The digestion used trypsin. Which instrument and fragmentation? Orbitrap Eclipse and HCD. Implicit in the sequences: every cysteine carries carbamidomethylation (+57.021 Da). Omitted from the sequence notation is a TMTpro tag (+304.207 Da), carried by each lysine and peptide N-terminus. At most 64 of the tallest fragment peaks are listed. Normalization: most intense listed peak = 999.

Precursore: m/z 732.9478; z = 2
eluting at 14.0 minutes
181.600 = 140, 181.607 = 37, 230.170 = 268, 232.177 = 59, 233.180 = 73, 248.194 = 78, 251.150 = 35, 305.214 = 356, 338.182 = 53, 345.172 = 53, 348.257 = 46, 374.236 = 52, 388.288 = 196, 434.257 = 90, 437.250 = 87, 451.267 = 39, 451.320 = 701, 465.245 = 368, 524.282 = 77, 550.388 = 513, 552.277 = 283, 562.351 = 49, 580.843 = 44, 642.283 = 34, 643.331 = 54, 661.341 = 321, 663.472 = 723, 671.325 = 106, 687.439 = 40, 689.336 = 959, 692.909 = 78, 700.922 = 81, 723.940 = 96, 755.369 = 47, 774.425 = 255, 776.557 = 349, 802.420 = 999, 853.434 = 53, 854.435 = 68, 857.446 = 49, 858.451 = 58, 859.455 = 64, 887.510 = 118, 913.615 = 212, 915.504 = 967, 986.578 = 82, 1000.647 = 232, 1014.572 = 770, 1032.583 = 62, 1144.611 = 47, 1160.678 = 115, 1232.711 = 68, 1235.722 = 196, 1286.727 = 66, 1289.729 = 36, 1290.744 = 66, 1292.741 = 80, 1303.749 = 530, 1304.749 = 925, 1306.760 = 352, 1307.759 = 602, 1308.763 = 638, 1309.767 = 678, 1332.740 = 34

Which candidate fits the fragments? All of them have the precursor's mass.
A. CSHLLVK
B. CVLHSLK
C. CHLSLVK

Pick A, CSHLLVK. Match counts for b and y ions: 12 for A, 4 for B and 8 for C.

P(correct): 99%
Fragment assignments: internal-HL 251.150, whole tag 305.214, internal-SHL 338.182, a1 437.250, internal-SHLL 451.267, y1 451.320, b1 465.245, a2 524.282, y2 550.388, b2 552.277, a3 661.341, y3 663.472, b3-18 671.325, b3 689.336, parent-18^2 723.940, a4 774.425, y4 776.557, b4 802.420, a5 887.510, y5 913.615, b5 915.504, a6 986.578, y6 1000.647, b6 1014.572